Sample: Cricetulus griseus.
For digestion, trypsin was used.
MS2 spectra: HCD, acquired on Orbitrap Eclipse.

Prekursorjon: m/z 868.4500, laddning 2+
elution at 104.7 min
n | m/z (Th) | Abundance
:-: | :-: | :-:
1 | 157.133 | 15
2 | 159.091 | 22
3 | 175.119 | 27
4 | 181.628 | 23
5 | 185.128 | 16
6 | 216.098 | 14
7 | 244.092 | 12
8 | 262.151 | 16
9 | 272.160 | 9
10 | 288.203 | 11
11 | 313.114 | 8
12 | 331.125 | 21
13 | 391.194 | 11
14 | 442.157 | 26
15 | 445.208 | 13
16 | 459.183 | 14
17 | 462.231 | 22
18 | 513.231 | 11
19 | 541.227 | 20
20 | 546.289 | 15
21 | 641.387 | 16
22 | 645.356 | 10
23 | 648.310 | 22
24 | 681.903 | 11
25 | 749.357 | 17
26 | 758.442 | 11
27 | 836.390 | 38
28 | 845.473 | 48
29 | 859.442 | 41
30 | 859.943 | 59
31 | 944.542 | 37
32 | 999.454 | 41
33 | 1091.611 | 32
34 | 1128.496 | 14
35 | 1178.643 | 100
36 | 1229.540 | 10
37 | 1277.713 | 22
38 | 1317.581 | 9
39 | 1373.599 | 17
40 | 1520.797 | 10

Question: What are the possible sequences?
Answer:
- QSDQVSFVSLVEELR [99%]

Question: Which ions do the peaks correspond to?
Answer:
175.119,y1
216.098,b2
244.092,DQ internal
288.203,y2
313.114,b3-H2O
331.125,b3
442.157,b4-NH3
459.183,b4
541.227,b5-NH3
546.289,y4
645.356,y5
758.442,y6
845.473,y7
859.442,p-H2O(2+)
859.943,p-H2O(2+) iso1
944.542,y8
1091.611,y9
1178.643,y10
1277.713,y11
1520.797,y13
Further peaks fit a co-eluting peptide: ALSPAFELSQWGSTEYSTWAESR/3 at m/z 868.41, with b2 185.128, y2 262.151, b3 272.160, y3 391.194, y4 462.231, y5 648.310, y6 749.357, y7 836.390, y8 999.454, y9 1128.496, y10 1229.540, y12 1373.599